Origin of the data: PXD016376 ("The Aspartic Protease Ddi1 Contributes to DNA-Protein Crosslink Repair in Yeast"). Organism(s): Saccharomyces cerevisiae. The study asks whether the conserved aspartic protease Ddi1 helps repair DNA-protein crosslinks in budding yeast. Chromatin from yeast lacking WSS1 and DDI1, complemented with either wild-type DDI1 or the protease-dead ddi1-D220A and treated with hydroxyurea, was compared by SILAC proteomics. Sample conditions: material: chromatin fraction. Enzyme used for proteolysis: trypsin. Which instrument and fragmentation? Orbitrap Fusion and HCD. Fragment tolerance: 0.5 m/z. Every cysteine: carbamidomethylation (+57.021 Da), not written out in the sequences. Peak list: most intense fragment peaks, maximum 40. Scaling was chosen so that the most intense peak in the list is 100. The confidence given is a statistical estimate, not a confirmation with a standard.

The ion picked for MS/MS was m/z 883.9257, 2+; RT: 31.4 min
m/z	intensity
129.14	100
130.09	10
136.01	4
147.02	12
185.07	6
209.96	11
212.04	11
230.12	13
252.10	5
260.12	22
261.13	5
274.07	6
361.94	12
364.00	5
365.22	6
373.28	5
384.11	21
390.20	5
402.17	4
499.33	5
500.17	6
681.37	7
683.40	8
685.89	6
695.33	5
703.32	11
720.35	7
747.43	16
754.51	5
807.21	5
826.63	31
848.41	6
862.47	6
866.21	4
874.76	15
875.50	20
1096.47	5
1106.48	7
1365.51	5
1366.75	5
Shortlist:
  DGTKPATTFQSEEDIK | 99%
Monoisotopic mass: 1765.8370 Da | Error: -0.1 ppm | Matched intensity: 63% | Observed mass: 1765.837 Da
Assignments: y1-H2O 129.14; y15^2+ 826.63; y2 260.12; b4-H2O 384.11; y13^2+ 747.43; precursor-H2O^2+ 874.76; y1 147.02; y6-NH3 703.32; y12^2+ 683.40; y6 720.35; a11 1106.48; b3 274.07; y7 848.41; b5 499.33; y9 1096.47; y12 1365.51; b4 402.17